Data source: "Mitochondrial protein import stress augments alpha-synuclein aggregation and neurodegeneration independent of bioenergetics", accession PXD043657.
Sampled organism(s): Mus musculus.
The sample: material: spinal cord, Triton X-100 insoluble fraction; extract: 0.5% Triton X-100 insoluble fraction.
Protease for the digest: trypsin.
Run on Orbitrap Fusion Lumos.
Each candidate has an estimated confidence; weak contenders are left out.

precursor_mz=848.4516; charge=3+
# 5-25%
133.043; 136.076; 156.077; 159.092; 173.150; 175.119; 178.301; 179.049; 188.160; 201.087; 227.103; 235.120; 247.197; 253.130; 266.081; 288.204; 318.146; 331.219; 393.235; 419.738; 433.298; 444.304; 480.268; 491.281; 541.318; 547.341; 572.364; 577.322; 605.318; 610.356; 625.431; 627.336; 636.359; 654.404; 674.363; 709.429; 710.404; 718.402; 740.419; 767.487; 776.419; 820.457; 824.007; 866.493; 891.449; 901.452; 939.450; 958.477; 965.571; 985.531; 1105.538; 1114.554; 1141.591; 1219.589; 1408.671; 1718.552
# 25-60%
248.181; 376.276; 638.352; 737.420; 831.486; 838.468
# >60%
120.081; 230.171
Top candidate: (+229.16)-DM(+15.99)IILPEM(+15.99)VGSMVGVYNGK(+229.16)
Match confidence: 55%
Next best: (+229.16)-DM(+15.99)IILPEMVGSM(+15.99)VGVYNGK(+229.16) [40%]
Protein's organism: Mus musculus
Fragment ions under the best match:
m/z 376.276: y1
m/z 433.298: y2
m/z 547.341: y3
m/z 710.404: y4
m/z 866.493: y6
m/z 965.571: y7
m/z 605.318: b3
m/z 718.402: b4
m/z 831.486: b5
m/z 541.318: b3-CH4SO
m/z 654.404: b4-CH4SO
m/z 767.487: b5-CH4SO
m/z 577.322: a3
m/z 136.076: Y immonium
m/z 230.171: tag ion